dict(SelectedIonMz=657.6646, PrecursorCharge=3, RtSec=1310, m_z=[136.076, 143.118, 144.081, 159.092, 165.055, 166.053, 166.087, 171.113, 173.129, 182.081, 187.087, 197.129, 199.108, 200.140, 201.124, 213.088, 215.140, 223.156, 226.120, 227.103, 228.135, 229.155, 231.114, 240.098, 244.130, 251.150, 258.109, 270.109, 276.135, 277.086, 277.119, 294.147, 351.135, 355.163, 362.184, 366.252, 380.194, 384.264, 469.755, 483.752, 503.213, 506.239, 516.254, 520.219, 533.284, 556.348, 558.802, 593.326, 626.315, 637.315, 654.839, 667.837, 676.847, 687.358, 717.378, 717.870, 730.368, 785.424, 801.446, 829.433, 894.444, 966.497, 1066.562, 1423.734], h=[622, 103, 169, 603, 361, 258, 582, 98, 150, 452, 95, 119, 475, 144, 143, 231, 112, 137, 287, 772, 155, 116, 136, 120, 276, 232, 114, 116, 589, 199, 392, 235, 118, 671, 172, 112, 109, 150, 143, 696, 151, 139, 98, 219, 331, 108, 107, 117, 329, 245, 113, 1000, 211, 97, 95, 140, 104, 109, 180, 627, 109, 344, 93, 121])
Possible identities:
1) VQRMNTVHVGETVPEQF [near certain]
Modified residues: none; Molecular formula: C85H135N25O27S; Calculated monoisotopic mass: 1969.9680 Da; Precursor error: +2.0 ppm; Explained intensity: 44%; Cleavages seen: 9 of 16; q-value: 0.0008; Species: Nitrospira moscoviensis; Measured neutral mass: 1969.972 Da; Cleavage: one end was not made by the enzyme
Peaks accounted for: {"b_12-H2O²⁺": 667.837, "b_8²⁺": 483.752, "int PEQ": 355.163, "b_7": 829.433, "y_2-H2O": 276.135, "y_1": 166.087, "y_2-NH3": 277.119, "b_8": 966.497, "b_9²⁺": 533.284, "b_11²⁺": 626.315, "y_2": 294.147, "b_12²⁺": 676.847, "a_7": 801.446, "b_2": 228.135, "y_4-NH3": 503.213, "a_2": 200.140, "b_13-NH3²⁺": 717.870, "b_16-H2O²⁺": 894.444, "b_6": 730.368, "b_13-H2O²⁺": 717.378}

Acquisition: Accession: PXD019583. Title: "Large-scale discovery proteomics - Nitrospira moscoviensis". The specimen is from Nitrospira moscoviensis. Conditions of this sample: strain: M-1; genome: NZ_CP011801.1; material: cells; medium: NOB mineral salts medium with nitrite; setting: membrane bioreactor, steady state; extract: membrane protein fraction (DDM solubilised). Enzyme used for proteolysis: chymotrypsin. The mass spectrometer used for acquisition was Q Exactive.